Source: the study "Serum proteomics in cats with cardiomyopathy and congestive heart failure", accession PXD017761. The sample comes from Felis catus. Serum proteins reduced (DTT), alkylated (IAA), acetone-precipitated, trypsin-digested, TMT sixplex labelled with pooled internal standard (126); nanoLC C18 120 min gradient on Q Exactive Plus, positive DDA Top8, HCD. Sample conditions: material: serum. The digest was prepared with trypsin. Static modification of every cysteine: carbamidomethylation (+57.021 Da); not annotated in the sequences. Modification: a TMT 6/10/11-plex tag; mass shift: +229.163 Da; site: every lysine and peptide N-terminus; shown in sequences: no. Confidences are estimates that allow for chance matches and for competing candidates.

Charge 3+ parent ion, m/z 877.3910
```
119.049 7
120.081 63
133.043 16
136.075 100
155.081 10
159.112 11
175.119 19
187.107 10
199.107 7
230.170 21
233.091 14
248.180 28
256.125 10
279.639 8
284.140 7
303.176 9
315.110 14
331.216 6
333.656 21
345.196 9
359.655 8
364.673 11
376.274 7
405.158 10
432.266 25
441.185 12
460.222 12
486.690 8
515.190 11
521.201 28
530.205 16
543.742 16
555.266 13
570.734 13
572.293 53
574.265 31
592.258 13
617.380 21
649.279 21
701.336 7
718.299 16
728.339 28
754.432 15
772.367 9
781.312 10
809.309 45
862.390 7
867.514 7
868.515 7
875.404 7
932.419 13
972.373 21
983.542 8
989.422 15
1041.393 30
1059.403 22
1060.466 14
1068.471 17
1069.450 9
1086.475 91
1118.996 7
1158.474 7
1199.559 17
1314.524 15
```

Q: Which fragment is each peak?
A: imm C(cam) (133.043), imm Y (136.075), internal PG (155.081), internal SV-CO (159.112), y_1 (175.119), internal SV (187.107), whole tag (230.170), internal PW (284.140), internal PGC (315.110), b_1 (345.196), internal PGCAE (515.190), y_9(2+) (543.742), y_4-NH3 (555.266), y_4 (572.293), b_3 (592.258), b_4 (649.279), y_5 (701.336), y_13-NH3(2+) (728.339), y_6 (772.367), a_5 (781.312), b_5 (809.309), b_6 (972.373), y_8 (989.422), b_7-H2O (1041.393), b_7 (1059.403), y_9-H2O (1068.471), y_9-NH3 (1069.450), y_9 (1086.475), b_8 (1158.474), y_10 (1199.559), b_10-H2O (1314.524)

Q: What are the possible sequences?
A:
  DSCGCYSVSSVLPGCAEPWNR (very high, 99%)

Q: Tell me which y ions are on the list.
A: y1, y4, y5, y6, y8, y9 and y10.

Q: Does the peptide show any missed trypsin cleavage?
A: It has none.